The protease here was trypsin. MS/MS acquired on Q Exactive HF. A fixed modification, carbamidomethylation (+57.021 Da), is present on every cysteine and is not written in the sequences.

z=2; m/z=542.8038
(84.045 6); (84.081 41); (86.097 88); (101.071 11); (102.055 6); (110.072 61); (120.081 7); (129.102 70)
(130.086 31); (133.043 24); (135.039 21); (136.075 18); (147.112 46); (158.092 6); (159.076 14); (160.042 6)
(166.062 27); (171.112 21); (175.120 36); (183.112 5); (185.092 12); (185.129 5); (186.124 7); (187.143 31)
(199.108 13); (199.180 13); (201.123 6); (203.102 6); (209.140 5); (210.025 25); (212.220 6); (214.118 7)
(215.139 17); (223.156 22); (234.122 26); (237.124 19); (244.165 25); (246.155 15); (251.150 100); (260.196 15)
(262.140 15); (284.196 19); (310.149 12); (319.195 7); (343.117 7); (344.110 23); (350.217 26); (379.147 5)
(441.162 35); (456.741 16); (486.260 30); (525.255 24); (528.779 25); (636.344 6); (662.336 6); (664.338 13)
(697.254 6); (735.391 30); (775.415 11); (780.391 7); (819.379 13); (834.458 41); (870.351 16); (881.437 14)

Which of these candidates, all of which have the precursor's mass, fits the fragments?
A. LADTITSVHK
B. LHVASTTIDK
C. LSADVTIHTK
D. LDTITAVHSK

LHVASTTIDK, choice B.

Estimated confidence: 0.99
Assignments:
| m/z | ion |
|---|---|
| 147.112 | y1 |
| 262.140 | y2 |
| 664.338 | y6 |
| 735.391 | y7 |
| 834.458 | y8 |
| 486.260 | y9++ |
| 251.150 | b2 |
| 350.217 | b3 |
| 129.102 | y1-H2O |
| 130.086 | y1-NH3 |
| 223.156 | a2 |
| 84.081 | K-NH3 immonium |
| 86.097 | L/I immonium |
| 110.072 | H immonium |